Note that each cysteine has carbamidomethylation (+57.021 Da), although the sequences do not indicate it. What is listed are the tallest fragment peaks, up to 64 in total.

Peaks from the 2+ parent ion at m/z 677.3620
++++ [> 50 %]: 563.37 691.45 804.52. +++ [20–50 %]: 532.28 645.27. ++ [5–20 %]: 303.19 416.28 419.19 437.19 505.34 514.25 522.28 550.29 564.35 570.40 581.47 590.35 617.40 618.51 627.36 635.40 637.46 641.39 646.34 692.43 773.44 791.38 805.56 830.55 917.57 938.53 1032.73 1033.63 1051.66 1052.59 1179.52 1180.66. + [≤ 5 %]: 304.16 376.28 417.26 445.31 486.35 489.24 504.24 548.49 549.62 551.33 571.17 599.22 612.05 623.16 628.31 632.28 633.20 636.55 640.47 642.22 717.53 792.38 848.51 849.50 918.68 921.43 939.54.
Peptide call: SSFDLIQFIQR - very strong
PTMs: none
Formula: C62H96N16O18
Monoisotopic mass: 1352.7089 Da
Explained intensity: 76%
Bond coverage: 8 of 10
From protein: Probable phospholipid-transporting ATPase DNF3 (DNF3, Q12674)
Taxon: Saccharomyces cerevisiae
Residues whose order the peaks leave open: Q10-R11
Annotated peaks:
303.19	y2
416.28	y3
417.26	y3 13C
419.19	b4-H2O
437.19	b4
522.28	a5
532.28	b5-H2O
550.29	b5
551.33	b5 13C
563.37	y4
564.35	y4 13C
590.35	y9++
635.40	a6
645.27	b6-H2O
646.34	b6-H2O 13C
691.45	y5
692.43	y5 13C
773.44	b7-H2O
791.38	b7
792.38	b7 13C
804.52	y6
805.56	y6 13C
917.57	y7
918.68	y7 13C
921.43	b8-NH3
938.53	b8
939.54	b8 13C
1032.73	y8
1051.66	b9
1052.59	b9 13C
1179.52	b10 or y9

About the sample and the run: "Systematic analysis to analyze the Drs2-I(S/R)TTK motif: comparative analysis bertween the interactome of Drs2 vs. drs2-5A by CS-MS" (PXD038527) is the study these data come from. The sample was sourced from Saccharomyces cerevisiae. The sample: material: cells; treatment: DSSO crosslinking 2.5 mM; extract: GFP-Trap pull-down. Enzyme used for proteolysis: trypsin. Acquisition: CID on LTQ Orbitrap Velos. Fragment tolerance: 0.5 m/z.